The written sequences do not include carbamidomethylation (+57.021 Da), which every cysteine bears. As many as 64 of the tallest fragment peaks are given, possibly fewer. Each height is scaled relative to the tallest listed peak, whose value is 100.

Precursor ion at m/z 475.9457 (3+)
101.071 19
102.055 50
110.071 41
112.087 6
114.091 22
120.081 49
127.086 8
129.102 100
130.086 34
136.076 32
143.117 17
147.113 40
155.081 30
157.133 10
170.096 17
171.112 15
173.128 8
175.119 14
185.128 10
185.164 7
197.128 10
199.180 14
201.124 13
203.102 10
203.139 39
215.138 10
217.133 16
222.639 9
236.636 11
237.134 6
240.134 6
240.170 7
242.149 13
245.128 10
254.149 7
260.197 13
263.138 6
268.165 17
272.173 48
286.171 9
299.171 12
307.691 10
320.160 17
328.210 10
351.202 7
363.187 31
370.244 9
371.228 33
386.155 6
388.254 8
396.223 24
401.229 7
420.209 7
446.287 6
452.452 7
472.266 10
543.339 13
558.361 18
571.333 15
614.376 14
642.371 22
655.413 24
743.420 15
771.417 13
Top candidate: PFRAVAEPGIQLK, 0.99
Chemical formula: C66H108N18O17 | Precursor neutral mass: 1424.815 Da | Order not fixed by the main ion series: P1-F2, G9-I10
Assigned peaks:
m/z 101.071: Q immonium
m/z 102.055: E immonium
m/z 112.087: R-NH3 immonium
m/z 120.081: F immonium
m/z 129.102: y1-H2O
m/z 130.086: y1-NH3
m/z 147.113: y1
m/z 217.133: a2
m/z 236.636: b4^2
m/z 242.149: int(AVA)
m/z 245.128: b2
m/z 260.197: y2
m/z 268.165: int(PGI)
m/z 286.171: b5^2
m/z 299.171: int(GIQ)
m/z 328.210: y6^2
m/z 370.244: y3-H2O
m/z 371.228: y3-NH3
m/z 388.254: y3
m/z 396.223: int(PGIQ)
m/z 401.229: b3
m/z 472.266: b4
m/z 543.339: a5
m/z 558.361: y5
m/z 571.333: b5
m/z 614.376: a6
m/z 642.371: b6
m/z 655.413: y6
m/z 743.420: a7
m/z 771.417: b7

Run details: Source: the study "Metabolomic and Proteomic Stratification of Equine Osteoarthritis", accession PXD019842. Organism: Equus caballus. Sample details: material: synovial fluid; extract: ProteoMiner depleted. The protease used was trypsin. Acquisition was done on Q Exactive.